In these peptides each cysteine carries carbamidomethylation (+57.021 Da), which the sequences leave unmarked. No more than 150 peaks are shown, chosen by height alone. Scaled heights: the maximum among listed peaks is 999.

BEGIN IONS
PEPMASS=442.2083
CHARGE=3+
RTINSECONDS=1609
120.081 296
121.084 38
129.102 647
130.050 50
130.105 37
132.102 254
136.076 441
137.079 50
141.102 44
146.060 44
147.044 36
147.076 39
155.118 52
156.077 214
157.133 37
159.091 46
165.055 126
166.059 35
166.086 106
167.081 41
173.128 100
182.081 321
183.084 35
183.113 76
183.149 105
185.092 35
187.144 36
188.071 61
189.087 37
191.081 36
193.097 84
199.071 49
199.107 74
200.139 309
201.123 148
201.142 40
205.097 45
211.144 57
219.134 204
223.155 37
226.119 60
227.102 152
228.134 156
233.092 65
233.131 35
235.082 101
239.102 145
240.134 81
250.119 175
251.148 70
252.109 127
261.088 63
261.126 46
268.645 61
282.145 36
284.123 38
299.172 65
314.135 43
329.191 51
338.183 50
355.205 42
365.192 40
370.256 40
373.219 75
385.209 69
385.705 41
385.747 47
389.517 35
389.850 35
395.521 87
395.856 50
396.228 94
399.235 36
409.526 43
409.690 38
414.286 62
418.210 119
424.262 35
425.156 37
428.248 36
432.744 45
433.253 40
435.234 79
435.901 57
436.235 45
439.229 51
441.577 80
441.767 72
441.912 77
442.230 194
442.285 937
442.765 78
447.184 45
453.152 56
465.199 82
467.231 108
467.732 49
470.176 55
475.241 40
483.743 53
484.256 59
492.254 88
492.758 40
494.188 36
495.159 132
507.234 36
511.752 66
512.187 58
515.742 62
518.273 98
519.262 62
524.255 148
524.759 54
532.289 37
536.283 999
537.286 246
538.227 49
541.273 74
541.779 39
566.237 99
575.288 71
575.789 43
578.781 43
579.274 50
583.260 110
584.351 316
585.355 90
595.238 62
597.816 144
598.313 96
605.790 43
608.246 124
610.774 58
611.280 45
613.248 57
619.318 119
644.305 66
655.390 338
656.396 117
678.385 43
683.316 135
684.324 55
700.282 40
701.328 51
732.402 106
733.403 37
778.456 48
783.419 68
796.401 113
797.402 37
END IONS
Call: NYNHLM(+15.99)PTRY [99%]
Chemical formula: C58H85N17O17S
Calculated mass: 1323.6030 Da
Cleavages seen: 9 of 9
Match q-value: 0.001
Protein's organism: Homo sapiens
Neutral mass: 1323.603 Da
Order not fixed by the main ion series: none
Marked peaks: 536.283 y4; 136.076 Imm-Y; 182.081 y1; 537.286 y4 M+1; 250.119 a2; 524.255 y8++; 683.316 y5; 619.318 y5-CH4SO; 796.401 y6; 467.231 y7++; 732.402 y6-CH4SO; 518.273 y4-H2O; 492.254 y8-CH4SO++; 435.234 y7-CH4SO++; 261.088 b2-NH3; 515.742 y8-NH3++; 268.645 y4++; 512.187 b4-NH3; 684.324 y5 M+1; 524.759 y8++ M+1; 439.229 y3; 338.183 y2; 137.079 Imm-Y M+1; 467.732 y7++ M+1; 605.790 y9++; 492.758 y8-CH4SO++ M+1; 365.192 int. NHL; 733.403 y6-CH4SO M+1; 797.402 y6 M+1; 183.084 y1 M+1

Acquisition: Derived from Homo sapiens. Sample conditions: strain: HEK 293T; extract: chymotrypsin digest. Enzyme: chymotrypsin. Data were collected with HCD fragmentation on Q Exactive.